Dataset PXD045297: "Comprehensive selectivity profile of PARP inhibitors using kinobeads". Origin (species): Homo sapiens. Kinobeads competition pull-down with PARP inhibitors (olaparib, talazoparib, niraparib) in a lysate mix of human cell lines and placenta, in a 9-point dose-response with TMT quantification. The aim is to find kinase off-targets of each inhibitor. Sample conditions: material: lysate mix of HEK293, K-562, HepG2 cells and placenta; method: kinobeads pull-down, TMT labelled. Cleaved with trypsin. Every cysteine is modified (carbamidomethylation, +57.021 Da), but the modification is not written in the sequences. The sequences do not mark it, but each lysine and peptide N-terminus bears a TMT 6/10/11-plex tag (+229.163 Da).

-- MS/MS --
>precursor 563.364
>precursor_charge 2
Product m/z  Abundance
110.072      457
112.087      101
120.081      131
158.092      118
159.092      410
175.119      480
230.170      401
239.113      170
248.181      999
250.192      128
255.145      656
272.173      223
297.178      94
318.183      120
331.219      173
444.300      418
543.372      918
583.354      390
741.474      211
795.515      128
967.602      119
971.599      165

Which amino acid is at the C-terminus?
R (arginine).

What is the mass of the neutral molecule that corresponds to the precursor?
1124.713 Da, from (m/z − 1.00728) × 2.

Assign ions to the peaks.
- 175.119: y1 +R
- 272.173: y2 +P
- 583.354: y5 +PTI
- 795.515: y7 +LV
- 331.219: b1 +T
- 444.300: b2 +L
- 543.372: b3 +V
- 741.474: b5 +PT
- 158.092: y1-NH3
- 255.145: y2-NH3
- 112.087: imm R-NH3
- 230.170: tag ion

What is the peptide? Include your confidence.
TLVPTIPR
Probability: 99%
Alternative assignments: none found

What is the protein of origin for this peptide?
Serine/threonine-protein kinase ULK1 (ULK1, O75385), residues 238 to 245.